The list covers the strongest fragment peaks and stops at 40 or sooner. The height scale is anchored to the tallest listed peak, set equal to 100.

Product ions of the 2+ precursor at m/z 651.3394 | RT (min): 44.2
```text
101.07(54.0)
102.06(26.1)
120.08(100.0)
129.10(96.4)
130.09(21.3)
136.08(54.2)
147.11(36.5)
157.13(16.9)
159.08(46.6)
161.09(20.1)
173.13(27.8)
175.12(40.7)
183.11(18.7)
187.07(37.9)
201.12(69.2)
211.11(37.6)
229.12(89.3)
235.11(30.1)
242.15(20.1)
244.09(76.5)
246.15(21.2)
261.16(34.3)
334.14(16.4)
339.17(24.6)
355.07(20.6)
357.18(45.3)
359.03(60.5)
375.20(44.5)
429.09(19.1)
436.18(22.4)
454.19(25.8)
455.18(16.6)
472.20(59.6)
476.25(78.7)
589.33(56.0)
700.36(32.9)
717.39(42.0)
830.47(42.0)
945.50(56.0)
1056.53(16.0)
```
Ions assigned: [(101.07, "imm(Q)"), (129.10, "y1-H2O"), (130.09, "y1-NH3"), (147.11, "y1"), (201.12, "a2"), (211.11, "b2-H2O"), (229.12, "b2"), (242.15, "int(LQ)"), (244.09, "int(QD)"), (261.16, "y2"), (339.17, "b3-H2O"), (357.18, "b3"), (375.20, "y3"), (454.19, "b4-H2O"), (455.18, "b4-NH3"), (472.20, "b4"), (476.25, "y4"), (589.33, "y5"), (700.36, "y6-NH3"), (717.39, "y6"), (830.47, "y7"), (945.50, "y8"), (1056.53, "y9-NH3")]
Matches:
- (fo)-SLQDLQLTNNK	more likely than not, 75%
- S(fo)LQDLQLTNNK	less likely, 15%
These differ only in where the modification sits.
Source protein: Lumican (Lum, P51885)
Residues: 138-148
Observed mass: 1300.664 Da

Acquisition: Species of origin: Mus musculus. Experimental condition: material: blood plasma. Enzyme used for proteolysis: trypsin. Tandem mass spectra were obtained by HCD.